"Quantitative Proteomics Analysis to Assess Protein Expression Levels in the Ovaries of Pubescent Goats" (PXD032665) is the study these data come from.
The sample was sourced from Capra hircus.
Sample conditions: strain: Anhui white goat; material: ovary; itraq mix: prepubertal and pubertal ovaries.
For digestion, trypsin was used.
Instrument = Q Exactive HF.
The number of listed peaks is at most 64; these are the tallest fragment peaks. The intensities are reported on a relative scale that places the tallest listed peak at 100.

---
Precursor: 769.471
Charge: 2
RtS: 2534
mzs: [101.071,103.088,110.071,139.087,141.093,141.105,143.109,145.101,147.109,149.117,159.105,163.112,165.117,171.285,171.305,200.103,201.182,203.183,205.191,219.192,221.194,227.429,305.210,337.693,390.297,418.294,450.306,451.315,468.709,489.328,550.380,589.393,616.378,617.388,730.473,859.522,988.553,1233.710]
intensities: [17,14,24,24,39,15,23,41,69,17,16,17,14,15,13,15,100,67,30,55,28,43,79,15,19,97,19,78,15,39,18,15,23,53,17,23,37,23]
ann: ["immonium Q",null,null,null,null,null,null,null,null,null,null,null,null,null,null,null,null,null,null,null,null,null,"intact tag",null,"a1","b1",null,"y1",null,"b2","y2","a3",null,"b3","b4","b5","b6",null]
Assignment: (itraq8)-IAQLEEVK(itraq8)
Estimated confidence: almost certain, 99%
Chemical formula: C55[13C]14H120N16[15N]2O20; Calculated mass: 1536.9337 Da; Protein's organism: Capra hircus; Residues whose order the peaks leave open: none